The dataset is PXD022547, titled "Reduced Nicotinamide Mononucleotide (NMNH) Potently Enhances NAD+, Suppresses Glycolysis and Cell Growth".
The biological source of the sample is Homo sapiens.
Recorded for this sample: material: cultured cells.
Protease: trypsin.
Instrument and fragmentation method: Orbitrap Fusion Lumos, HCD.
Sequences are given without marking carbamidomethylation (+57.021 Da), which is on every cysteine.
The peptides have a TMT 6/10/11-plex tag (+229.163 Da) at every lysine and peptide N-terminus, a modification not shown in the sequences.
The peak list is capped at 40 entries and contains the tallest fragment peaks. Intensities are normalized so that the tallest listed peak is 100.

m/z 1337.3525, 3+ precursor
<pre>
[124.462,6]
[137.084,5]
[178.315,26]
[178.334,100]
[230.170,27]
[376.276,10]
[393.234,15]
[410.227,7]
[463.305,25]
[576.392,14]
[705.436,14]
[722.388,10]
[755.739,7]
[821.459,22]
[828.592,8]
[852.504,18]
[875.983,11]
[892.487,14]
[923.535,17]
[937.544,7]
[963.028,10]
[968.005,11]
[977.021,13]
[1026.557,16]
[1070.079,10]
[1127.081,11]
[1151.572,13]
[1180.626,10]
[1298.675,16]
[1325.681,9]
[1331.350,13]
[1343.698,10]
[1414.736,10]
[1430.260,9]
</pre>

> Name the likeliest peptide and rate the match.
1. YLSEVASGDNKQTTVSNSQQAYQEAFEISK	99%

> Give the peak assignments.
y1 376.276
y2 463.305
y3 576.392
y4 705.436
y5 852.504
y6 923.535
y8 1180.626
y9 1343.698
y10 1414.736
y21²⁺ 1430.260
b1 393.234
b4 722.388
b5 821.459
b6 892.487
b9 1151.572
b12²⁺ 875.983
b14²⁺ 977.021
b15²⁺ 1026.557
b16²⁺ 1070.079
b17²⁺ 1127.081
b20²⁺ 1298.675
y9-H2O 1325.681
b14-H2O²⁺ 968.005
parent-H2O³⁺ 1331.350
whole tag 230.170

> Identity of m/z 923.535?
At m/z 923.535 the ion is y6, which denotes the last 6 residues (AFEISK), charge 1+.